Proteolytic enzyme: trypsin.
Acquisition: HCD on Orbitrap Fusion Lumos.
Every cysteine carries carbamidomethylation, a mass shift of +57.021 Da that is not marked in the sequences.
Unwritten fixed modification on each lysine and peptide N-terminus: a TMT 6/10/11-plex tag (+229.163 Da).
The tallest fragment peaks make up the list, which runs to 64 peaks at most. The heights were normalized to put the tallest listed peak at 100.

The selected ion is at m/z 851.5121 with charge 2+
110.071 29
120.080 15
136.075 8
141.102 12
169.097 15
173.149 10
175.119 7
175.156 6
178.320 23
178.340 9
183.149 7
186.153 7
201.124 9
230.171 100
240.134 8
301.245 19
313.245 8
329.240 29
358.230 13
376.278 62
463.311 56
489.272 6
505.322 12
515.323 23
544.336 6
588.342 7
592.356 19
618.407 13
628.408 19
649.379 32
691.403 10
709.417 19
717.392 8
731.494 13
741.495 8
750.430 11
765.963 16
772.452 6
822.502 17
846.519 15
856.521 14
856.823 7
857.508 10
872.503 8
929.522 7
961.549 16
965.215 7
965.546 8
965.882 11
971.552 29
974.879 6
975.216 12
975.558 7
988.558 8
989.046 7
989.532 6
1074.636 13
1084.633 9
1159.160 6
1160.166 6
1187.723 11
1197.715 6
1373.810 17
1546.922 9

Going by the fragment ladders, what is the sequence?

Since the precursor at m/z 851.5121 has charge 2+, its neutral mass is 1701.010 Da.

The y-ion series, read from the C-terminus, with a start of 19.018 (water plus a proton):
y1 376.278: +357.260 = K(+229.16)
y2 505.322: +129.044 = E
y3 618.407: +113.085 = L/I
y4 731.494: +113.087 = L/I
y5 846.519: +115.025 = D
y6 961.549: +115.030 = D
y7 1074.636: +113.087 = L/I
y8 1187.723: +113.087 = L/I
y9 1373.810: +186.087 = W
Delta mass, final y ion to intact peptide (MH+): 328.21 = V with the terminal +229.16

b series, N-terminal end first, starting from the mass of a proton (1.007):
b1 329.240: +328.233 = V with the terminal +229.16
b2 515.323: +186.083 = W
b3 628.408: +113.085 = L/I
b4 741.495: +113.087 = L/I
b5 856.521: +115.026 = D
b6 971.552: +115.031 = D
b7 1084.633: +113.081 = L/I
b8 1197.715: +113.082 = L/I
From: last b ion; to: whole peptide (MH+ - H2O); difference: 486.29 = maybe E + K(+229.16); order not shown

The matched sequence, VWLIDDILEK, has a theoretical mass of 1701.012 Da. The steps do not tell L from I, so the letters chosen there are not shown by the ladders.

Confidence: near certain, 99%
Annotation: whole tag at 230.17, y(1) at 376.28, b(1) at 329.24, b(6) at 971.55, b(2) at 515.32, b(3) at 628.41, a(1) at 301.25, y(9) at 1373.81, y(6) at 961.55, y(5) at 846.52, b(5) at 856.52, y(7) at 1074.64, y(3) at 618.41, y(4) at 731.49, y(2) at 505.32, y(8) at 1187.72, b(7) at 1084.63, b(4) at 741.50, b(8) at 1197.72